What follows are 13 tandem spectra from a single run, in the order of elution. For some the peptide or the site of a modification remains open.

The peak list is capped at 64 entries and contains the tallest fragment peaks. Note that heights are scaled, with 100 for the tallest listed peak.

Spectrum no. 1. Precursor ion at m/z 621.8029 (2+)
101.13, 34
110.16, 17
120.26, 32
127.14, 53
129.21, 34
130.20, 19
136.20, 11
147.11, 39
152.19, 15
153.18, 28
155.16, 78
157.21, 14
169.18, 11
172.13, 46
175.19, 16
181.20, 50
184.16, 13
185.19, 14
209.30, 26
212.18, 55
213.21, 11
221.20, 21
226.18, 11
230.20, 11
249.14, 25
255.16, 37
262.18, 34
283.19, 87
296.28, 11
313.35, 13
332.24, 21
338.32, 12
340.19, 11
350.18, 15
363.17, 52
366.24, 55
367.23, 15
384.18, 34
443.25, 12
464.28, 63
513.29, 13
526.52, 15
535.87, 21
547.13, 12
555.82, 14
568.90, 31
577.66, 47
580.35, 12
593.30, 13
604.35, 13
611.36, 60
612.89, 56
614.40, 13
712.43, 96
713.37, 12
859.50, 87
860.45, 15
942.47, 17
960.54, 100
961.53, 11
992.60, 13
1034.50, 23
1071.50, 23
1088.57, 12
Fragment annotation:
147.11 y(1)
262.18 y(2)
363.17 y(3)
464.28 y(4)
611.36 y(5)
712.43 y(6)
859.50 y(7)
960.54 y(8)
1088.57 y(9)
155.16 b(2)
283.19 b(3)
384.18 b(4)
129.21 y(1)-H2O
593.30 y(5)-H2O
942.47 y(8)-H2O
1071.50 y(9)-NH3
366.24 b(4)-H2O
513.29 b(5)-H2O
614.40 b(6)-H2O
127.14 a(2)
255.16 a(3)
604.35 a(6)
612.89 precursor-H2O++
120.26 immonium F
713.37 y(6) isotope
860.45 y(7) isotope
961.53 y(8) isotope
Candidate: [Delta:H(2)C(2)]-AGQTFTFTTDK
Match probability: 90%
Bond coverage: 9 of 10; Observed mass: 1241.591 Da; Residues the ladder does not order: A1-G2

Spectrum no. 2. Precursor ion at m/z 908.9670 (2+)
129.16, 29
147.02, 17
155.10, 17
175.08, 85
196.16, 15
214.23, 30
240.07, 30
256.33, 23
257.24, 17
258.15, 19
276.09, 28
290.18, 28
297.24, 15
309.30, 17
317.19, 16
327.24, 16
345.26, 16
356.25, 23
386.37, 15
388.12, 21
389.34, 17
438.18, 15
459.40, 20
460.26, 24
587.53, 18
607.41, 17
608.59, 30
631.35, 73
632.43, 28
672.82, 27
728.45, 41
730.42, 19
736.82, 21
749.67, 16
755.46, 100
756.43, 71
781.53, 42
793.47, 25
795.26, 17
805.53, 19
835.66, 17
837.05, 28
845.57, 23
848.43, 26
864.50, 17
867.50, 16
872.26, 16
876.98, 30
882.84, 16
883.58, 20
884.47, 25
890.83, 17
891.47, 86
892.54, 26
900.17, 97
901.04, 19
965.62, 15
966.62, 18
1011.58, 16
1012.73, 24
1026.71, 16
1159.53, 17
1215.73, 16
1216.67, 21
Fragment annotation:
175.08 y(1)
290.18 y(2)
460.26 y(4)
756.43 y(7)
884.47 y(8)
1159.53 y(10)
1216.67 y(11)
793.47 y(14)++
837.05 y(15)++
345.26 b(4)
805.53 b(8)
867.50 y(8)-NH3
214.23 b(3)-H2O
327.24 b(4)-H2O
317.19 a(4)
900.17 precursor-H2O++
Candidate: GSSLQQGFQKPAQAVN[Deamidated]R
Match probability: 90%
Chemical formula: C77H125N25O26; Bond coverage: 11 of 16; Observed mass: 1815.919 Da; Residues the ladder does not order: G1-S2, P11-Q13, A14-V15

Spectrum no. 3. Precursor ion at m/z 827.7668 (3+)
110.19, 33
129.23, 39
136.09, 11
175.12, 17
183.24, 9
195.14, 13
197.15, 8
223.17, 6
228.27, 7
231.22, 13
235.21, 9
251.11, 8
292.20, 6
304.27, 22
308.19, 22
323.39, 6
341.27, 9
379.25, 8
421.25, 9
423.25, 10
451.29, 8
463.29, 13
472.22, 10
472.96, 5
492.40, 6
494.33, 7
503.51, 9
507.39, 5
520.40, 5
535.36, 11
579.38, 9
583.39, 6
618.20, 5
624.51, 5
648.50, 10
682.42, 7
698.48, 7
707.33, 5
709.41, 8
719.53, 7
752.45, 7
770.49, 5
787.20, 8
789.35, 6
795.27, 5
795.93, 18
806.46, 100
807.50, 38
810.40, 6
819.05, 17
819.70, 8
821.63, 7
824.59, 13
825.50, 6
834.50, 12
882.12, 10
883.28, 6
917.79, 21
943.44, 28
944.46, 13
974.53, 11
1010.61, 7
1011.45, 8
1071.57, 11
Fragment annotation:
175.12 y(1)
304.27 y(2)
709.41 y(5)
806.46 y(6)
943.44 y(7)
472.22 y(7)++
1071.57 y(8)
682.42 y(10)++
795.93 y(12)++
824.59 y(13)++
882.12 y(14)++
917.79 y(15)++
228.27 b(2)
341.27 b(3)
535.36 b(5)
648.50 b(6)
719.53 b(7)
834.50 b(8)
503.51 b(10)++
624.51 b(12)++
789.35 y(6)-NH3
494.33 b(10)-H2O++
507.39 a(5)
110.19 immonium H
136.09 immonium Y
807.50 y(6) isotope
944.46 y(7) isotope
Candidate: KVIGHLAN[Deamidated]GNLEYKHPYLEER
Match probability: 98%
Chemical formula: C112H173N31O33; Bond coverage: 16 of 20; Observed mass: 2480.279 Da; Residues the ladder does not order: K1-V2, G4-H5, Y17-E19

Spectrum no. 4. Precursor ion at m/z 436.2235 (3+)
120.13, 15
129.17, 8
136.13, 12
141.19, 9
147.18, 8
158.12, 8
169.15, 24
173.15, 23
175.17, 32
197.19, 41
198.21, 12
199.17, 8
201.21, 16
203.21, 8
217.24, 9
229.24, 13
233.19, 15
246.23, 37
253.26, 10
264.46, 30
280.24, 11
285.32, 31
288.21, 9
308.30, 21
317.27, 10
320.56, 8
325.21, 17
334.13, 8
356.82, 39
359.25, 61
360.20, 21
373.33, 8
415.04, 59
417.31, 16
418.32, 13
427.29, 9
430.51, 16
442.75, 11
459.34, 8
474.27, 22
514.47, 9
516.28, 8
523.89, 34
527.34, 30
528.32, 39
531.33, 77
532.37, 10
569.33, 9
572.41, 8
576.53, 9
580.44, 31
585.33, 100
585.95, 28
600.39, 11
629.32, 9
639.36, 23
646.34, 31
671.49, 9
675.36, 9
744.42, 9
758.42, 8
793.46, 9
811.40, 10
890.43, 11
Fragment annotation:
175.17 y(1)
246.23 y(2)
359.25 y(3)
474.27 y(4)
646.34 y(6)
793.46 y(7)
890.43 y(8)
523.89 y(9)++
580.44 y(10)++
417.31 b(3)
158.12 y(1)-NH3
629.32 y(6)-NH3
758.42 b(6)-H2O
233.19 a(2)
531.33 y(5) or b(9)++
430.51 precursor-H2O+++
120.13 immonium F
360.20 y(3) isotope
Candidate: M[Oxidation]LRPFN[Deamidated]GDIAR
Match probability: 95%
Chemical formula: C56H91N17O17S; Bond coverage: 9 of 10; Observed mass: 1305.649 Da; Residues the ladder does not order: N6-G7

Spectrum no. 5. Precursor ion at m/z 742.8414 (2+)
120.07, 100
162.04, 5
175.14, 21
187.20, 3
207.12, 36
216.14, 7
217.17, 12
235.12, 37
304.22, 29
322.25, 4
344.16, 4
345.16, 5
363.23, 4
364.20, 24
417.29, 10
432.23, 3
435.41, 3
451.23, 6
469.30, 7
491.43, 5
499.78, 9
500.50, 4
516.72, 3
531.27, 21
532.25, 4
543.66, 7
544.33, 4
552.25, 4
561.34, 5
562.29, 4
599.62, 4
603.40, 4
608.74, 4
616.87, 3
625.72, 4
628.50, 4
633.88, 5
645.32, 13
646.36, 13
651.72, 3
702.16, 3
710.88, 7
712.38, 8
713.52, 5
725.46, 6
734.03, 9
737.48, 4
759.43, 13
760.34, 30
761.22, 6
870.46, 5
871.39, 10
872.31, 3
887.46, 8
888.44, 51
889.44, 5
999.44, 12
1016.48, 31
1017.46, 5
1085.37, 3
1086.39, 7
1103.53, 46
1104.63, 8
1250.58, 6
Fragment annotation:
175.14 y(1)
304.22 y(2)
417.29 y(3)
531.27 y(4)
645.32 y(5)
760.34 y(6)
888.44 y(7)
1016.48 y(8)
1103.53 y(9)
552.25 y(9)++
1250.58 y(10)
235.12 b(2)
469.30 b(4)
725.46 b(6)
870.46 y(7)-H2O
871.39 y(7)-NH3
999.44 y(8)-NH3
499.78 y(8)-H2O++
217.17 b(2)-H2O
364.20 b(3)-H2O
451.23 b(4)-H2O
207.12 a(2)
734.03 precursor-H2O++
532.25 y(4) isotope
761.22 y(6) isotope
872.31 y(7)-NH3 isotope
889.44 y(7) isotope
1017.46 y(8) isotope
1104.63 y(9) isotope
Candidate: FSFSQQN[Deamidated]NNIER
Match probability: 55%
Also possible: FSFSQQNN[Deamidated]NIER (30%); FSFSQQNNN[Deamidated]IER (5%)
Localization is not certain.
Observed mass: 1483.668 Da

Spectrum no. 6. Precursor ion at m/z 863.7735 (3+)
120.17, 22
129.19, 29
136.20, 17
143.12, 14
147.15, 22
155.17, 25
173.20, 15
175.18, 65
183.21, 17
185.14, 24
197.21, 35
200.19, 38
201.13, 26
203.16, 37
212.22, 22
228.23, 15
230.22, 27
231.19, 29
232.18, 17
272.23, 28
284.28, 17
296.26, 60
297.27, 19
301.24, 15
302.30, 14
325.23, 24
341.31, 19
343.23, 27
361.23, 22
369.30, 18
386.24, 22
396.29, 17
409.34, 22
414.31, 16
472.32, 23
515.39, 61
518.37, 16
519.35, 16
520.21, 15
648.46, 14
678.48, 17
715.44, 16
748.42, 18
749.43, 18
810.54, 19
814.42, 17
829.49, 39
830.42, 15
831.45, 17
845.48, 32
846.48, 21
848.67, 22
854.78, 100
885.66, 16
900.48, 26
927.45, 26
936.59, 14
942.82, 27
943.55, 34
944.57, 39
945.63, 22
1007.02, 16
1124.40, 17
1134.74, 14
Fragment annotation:
147.15 y(1)
515.39 y(5)
715.44 y(7)
927.45 y(9)
885.66 y(18)++
1007.02 y(20)++
1124.40 y(22)++
143.12 b(2)
230.22 b(3)
343.23 b(4)
414.31 b(5)
129.19 y(1)-H2O
212.22 b(3)-H2O
325.23 b(4)-H2O
396.29 b(5)-H2O
136.20 immonium Y
Candidate: AASLAYQN[Deamidated]AVTAVSADKPDSIPAAEK
Match probability: 75%
Also possible: AASLAYQ[Deamidated]NAVTAVSADKPDSIPAAEK (20%)
Localization is not certain.
Observed mass: 2588.299 Da

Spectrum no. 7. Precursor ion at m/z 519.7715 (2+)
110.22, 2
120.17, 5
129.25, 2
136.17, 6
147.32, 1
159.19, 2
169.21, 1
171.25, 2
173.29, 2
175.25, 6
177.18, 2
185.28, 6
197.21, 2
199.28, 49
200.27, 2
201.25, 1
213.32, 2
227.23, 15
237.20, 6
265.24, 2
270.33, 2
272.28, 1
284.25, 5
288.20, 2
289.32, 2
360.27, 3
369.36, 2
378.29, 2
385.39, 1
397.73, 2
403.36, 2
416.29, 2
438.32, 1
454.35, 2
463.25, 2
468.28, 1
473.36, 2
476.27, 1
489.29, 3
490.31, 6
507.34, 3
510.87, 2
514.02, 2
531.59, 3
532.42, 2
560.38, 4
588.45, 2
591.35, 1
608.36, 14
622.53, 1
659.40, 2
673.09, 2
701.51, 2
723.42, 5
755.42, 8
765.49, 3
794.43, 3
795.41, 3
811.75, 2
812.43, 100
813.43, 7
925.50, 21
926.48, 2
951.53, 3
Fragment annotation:
175.25 y(1)
507.34 y(3)
608.36 y(4)
755.42 y(5)
378.29 y(5)++
812.43 y(6)
925.50 y(7)
463.25 y(7)++
227.23 b(2)
284.25 b(3)
489.29 y(3)-H2O
490.31 y(3)-NH3
794.43 y(6)-H2O
795.41 y(6)-NH3
199.28 a(2)
120.17 immonium F
813.43 y(6) isotope
926.48 y(7) isotope
Candidate: ILGFTW[Dioxidation]NR
Match probability: 90%
Chemical formula: C48H71N13O13; Bond coverage: 6 of 7; Observed mass: 1037.528 Da; Residues the ladder does not order: W6-N7

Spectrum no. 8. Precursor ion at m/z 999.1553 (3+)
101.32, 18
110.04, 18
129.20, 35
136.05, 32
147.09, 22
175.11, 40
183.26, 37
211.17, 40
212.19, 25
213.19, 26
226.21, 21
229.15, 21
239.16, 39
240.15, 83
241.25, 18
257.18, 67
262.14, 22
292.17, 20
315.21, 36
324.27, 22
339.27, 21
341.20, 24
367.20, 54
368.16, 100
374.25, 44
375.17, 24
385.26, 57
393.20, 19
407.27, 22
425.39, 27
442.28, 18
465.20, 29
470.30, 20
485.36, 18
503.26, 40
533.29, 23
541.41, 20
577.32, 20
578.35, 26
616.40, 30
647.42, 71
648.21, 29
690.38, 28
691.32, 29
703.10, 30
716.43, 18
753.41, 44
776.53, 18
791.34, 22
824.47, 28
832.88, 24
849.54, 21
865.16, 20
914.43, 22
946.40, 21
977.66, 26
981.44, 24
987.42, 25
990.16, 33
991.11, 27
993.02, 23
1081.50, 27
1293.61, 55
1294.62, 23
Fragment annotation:
175.11 y(1)
374.25 y(3)
503.26 y(4)
616.40 y(5)
753.41 y(6)
824.47 y(7)
1081.50 y(9)
541.41 y(9)++
1293.61 y(11)
647.42 y(11)++
776.53 y(13)++
257.18 b(2)
129.20 b(2)++
385.26 b(3)
485.36 y(4)-H2O
239.16 b(2)-H2O
240.15 b(2)-NH3
367.20 b(3)-H2O
368.16 b(3)-NH3
465.20 b(4)-NH3
577.32 b(5)-H2O
578.35 b(5)-NH3
690.38 b(6)-H2O
691.32 b(6)-NH3
229.15 a(2)
993.02 precursor-H2O+++
110.04 immonium H
136.05 immonium Y
1294.62 y(11) isotope
Candidate: QQQPLLTYQTELEEPDQEAHLEAQR picked at isotope +1
Match probability: 99%
Chemical formula: C128H200N36O47; Bond coverage: 11 of 24; Observed mass: 2994.444 Da (M+1 peak); Residues the ladder does not order: P4-L12, P15-D16, Q17-E18, A23-Q24

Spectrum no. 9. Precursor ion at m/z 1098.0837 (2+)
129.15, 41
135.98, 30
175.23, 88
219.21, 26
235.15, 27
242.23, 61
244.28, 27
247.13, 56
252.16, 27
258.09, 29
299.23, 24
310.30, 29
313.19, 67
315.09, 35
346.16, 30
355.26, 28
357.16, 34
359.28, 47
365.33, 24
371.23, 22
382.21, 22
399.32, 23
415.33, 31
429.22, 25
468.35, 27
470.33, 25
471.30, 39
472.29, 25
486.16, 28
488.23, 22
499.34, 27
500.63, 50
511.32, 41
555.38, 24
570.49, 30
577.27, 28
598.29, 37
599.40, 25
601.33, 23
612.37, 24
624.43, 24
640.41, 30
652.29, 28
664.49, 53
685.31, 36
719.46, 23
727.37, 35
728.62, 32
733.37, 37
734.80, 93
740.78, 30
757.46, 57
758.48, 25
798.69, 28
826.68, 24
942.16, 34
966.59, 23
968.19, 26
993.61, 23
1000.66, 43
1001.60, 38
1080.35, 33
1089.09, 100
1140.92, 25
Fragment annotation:
175.23 y(1)
359.28 y(3)
488.23 y(4)
601.33 y(5)
757.46 y(6)
1000.66 y(8)
242.23 b(2)
313.19 b(3)
499.34 b(4)
598.29 b(5)
727.37 b(6)
470.33 y(4)-H2O
968.19 y(17)-H2O++
471.30 a(4) or y(4)-NH3
758.48 y(6) isotope
Candidate: LQAWVEVPGVDQDRIEALR picked at isotope +1
Match probability: 99%
Chemical formula: C97H156N28O30; Bond coverage: 11 of 18; Observed mass: 2194.153 Da (M+1 peak); Residues the ladder does not order: L1-Q2, V7-D11, Q12-D13, A17-L18

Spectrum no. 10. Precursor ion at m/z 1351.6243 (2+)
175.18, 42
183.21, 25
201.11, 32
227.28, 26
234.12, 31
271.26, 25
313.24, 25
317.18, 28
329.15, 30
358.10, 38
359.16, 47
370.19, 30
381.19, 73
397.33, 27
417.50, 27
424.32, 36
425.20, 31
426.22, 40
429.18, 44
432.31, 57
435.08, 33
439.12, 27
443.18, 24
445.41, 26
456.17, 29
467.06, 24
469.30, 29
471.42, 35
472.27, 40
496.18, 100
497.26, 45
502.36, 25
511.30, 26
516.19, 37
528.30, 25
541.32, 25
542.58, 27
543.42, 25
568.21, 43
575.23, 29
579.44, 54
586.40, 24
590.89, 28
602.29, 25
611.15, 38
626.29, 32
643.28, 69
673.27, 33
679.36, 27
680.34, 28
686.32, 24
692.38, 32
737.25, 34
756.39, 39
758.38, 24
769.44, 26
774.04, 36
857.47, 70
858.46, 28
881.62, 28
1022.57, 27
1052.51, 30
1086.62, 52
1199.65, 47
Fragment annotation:
234.12 y(2)
381.19 y(3)
496.18 y(4)
643.28 y(5)
756.39 y(6)
857.47 y(7)
1086.62 y(9)
1199.65 y(10)
359.16 b(4)
472.27 b(5)
586.40 b(6)
673.27 b(7)
568.21 b(6)-H2O
769.44 b(8)-H2O
497.26 y(4) isotope
858.46 y(7) isotope
Candidate: DAN[Deamidated]GINSNETSASLQLTQTLFDM[Oxidation]SK
Match probability: 75%
Also possible: DANGIN[Deamidated]SNETSASLQLTQTLFDM[Oxidation]SK (15%)
Localization is not certain.
Observed mass: 2701.234 Da

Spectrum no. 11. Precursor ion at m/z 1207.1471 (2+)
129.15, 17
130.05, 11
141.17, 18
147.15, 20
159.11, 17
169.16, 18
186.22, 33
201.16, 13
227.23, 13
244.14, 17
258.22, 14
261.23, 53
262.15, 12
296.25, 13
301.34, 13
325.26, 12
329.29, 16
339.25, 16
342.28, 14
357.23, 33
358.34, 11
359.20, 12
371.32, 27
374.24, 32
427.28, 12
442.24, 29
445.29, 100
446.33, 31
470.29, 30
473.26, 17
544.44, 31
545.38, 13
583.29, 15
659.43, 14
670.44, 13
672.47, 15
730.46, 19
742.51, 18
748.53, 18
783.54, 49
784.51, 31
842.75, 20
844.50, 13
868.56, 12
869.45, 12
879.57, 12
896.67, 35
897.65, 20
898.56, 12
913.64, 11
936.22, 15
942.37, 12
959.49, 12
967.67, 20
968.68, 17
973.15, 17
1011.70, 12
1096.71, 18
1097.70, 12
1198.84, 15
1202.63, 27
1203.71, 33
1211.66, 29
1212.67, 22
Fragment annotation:
147.15 y(1)
261.23 y(2)
374.24 y(3)
445.29 y(4)
544.44 y(5)
730.46 y(6)
844.50 y(7)
1202.63 y(10)
659.43 y(11)++
201.16 b(2)
371.32 b(4)
470.29 b(5)
783.54 b(7)
896.67 b(8)
967.67 b(9)
1096.71 b(10)
1211.66 b(11)
129.15 y(1)-H2O
244.14 y(2)-NH3
357.23 y(3)-NH3
427.28 y(4)-H2O
296.25 b(3)-H2O
879.57 b(8)-NH3
868.56 a(8)
159.11 immonium W
358.34 y(3)-NH3 isotope
446.33 y(4) isotope
545.38 y(5) isotope
784.51 b(7) isotope
897.65 b(8) isotope
1097.70 b(10) isotope
1212.67 b(11) isotope
Candidate: ISLGVK[Carbamidomethyl]QLAEDPFNNWVALNK
Match probability: 70%
Also possible: something unlisted (30%)
Observed mass: 2412.280 Da

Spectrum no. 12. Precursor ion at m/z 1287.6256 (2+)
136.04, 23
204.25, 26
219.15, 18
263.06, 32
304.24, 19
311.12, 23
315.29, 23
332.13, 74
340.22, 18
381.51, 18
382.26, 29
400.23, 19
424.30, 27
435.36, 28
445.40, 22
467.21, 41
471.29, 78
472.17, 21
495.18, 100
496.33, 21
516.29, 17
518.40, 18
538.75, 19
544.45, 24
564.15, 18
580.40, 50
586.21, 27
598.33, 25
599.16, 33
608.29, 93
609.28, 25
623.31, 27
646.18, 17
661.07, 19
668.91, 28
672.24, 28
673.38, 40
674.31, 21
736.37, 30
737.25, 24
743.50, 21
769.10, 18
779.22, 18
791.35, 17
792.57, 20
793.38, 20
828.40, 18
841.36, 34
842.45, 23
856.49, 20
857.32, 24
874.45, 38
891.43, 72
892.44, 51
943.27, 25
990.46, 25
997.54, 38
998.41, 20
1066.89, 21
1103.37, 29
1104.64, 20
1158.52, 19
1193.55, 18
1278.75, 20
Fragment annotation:
204.25 y(2)
471.29 y(5)
586.21 y(6)
673.38 y(7)
891.43 y(8)
332.13 b(3)
495.18 b(4)
608.29 b(5)
736.37 b(6)
793.38 b(7)
1193.55 b(11)
874.45 b(8)-H2O
304.24 a(3)
467.21 a(4)
990.46 y(9) or b(9)-NH3
1278.75 precursor-H2O++
136.04 immonium Y
472.17 y(5) isotope
496.33 b(4) isotope
609.28 b(5) isotope
674.31 y(7) isotope
Candidate: LAM[Oxidation]YIQGVDSVYDLVW[Dioxidation]SDGPLGK
Match probability: 90%
Chemical formula: C116H176N26O38S; Bond coverage: 11 of 22; Observed mass: 2573.237 Da; Residues the ladder does not order: L1-M3, V8-V11, Y12-V15, G19-L21, G22-K23

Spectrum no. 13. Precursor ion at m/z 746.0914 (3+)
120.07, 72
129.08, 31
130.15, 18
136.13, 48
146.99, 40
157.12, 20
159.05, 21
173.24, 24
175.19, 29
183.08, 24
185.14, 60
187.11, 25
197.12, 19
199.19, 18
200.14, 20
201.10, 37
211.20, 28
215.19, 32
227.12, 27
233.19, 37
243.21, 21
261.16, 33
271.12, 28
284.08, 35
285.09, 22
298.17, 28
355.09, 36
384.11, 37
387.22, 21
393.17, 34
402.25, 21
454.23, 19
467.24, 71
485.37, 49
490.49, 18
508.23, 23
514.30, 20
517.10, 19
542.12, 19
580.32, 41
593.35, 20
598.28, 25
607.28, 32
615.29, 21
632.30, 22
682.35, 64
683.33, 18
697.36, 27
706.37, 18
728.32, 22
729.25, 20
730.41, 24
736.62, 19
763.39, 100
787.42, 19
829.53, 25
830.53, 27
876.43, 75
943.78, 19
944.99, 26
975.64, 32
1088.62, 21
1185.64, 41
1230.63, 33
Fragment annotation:
175.19 y(1)
393.17 y(3)
197.12 y(3)++
508.23 y(4)
607.28 y(5)
706.37 y(6)
763.39 y(7)
876.43 y(8)
975.64 y(9)
1088.62 y(10)
1185.64 y(11)
593.35 y(11)++
271.12 b(2)
384.11 b(3)
598.28 b(5)
697.36 b(6)
157.12 y(1)-H2O
467.24 b(4)-H2O
580.32 b(5)-H2O
243.21 b(4)++ or a(2)
120.07 immonium F
Candidate: [Acetyl]-IDLTIVGPEAPLVIGVVDAFR
Match probability: 90%
Chemical formula: C104H170N24O30; Bond coverage: 14 of 20; Observed mass: 2235.252 Da; Residues the ladder does not order: I1-D2, T4-I5, G7-A10, A19-F20

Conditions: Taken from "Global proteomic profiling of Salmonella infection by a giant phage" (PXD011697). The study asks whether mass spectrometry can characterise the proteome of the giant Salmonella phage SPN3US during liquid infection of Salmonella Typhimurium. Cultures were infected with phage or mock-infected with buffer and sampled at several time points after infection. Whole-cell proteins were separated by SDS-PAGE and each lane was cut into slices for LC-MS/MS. The protease here was trypsin. MS instrument: Orbitrap Fusion Lumos. Fragment tolerance: 0.5 m/z.